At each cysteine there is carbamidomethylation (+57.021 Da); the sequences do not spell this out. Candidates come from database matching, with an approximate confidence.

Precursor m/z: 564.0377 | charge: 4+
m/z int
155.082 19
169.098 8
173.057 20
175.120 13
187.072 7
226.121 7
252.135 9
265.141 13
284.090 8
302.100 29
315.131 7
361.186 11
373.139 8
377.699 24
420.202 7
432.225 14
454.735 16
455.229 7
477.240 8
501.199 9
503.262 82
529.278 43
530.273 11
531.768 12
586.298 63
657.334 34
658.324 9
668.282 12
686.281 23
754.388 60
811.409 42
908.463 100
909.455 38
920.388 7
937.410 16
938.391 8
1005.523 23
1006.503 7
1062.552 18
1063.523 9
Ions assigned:
175.120,y1
1062.552,y10
531.768,y10(2+)
155.082,b2
252.135,b3
503.262,b6
657.334,b8
Suggested sequence: GPPGPPGPP(+15.99)GPP(+15.99)GPP(+15.99)AP(+15.99)VGP(+15.99)P(+15.99)HAR
Confidence: less likely
Alternative assignments: GPPGPP(+15.99)GPPGPP(+15.99)GPP(+15.99)AP(+15.99)VGP(+15.99)P(+15.99)HAR, less likely; GPPGPPGPPGPP(+15.99)GP(+15.99)P(+15.99)AP(+15.99)VGP(+15.99)P(+15.99)HAR, less likely
The fragments leave the site open.
Observed mass: 2252.122 Da

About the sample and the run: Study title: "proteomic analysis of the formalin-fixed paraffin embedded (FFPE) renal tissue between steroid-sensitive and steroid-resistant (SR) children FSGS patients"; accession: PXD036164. Derived from Homo sapiens. Peptides were produced with trypsin as the protease. Fragmentation was carried out by HCD, with Q Exactive HF as the instrument.